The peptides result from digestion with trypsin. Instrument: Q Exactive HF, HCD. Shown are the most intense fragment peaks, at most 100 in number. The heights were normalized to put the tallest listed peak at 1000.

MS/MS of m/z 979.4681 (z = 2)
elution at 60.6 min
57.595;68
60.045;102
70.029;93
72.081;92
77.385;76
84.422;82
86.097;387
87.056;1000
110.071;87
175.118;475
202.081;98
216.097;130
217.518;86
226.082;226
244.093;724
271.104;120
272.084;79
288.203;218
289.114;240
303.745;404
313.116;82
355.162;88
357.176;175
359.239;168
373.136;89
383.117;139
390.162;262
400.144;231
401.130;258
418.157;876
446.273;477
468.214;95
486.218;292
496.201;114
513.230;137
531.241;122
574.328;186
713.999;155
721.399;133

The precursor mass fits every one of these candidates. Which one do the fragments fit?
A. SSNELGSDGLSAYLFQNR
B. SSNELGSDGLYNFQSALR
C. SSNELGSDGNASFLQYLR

The answer is SSNELGSDGLYNFQSALR, option B. Compare the matched b and y ions: 4 for A, 9 for B and 5 for C.

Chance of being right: 0.99
Peak identities: 87.056 = imm. N; 418.157 = b4; 244.093 = internal NE; 446.273 = y4; 175.118 = y1; 86.097 = imm. L/I; 390.162 = a4; 401.130 = b4-NH3; 289.114 = b3; 400.144 = b4-H2O; 226.082 = internal NE-H2O; 288.203 = y2; 574.328 = y5; 357.176 = internal NEL; 359.239 = y3; 513.230 = b5-H2O; 721.399 = y6; 216.097 = internal QS; 531.241 = b5; 271.104 = b3-H2O; 60.045 = a1; 202.081 = internal SN; 272.084 = b3-NH3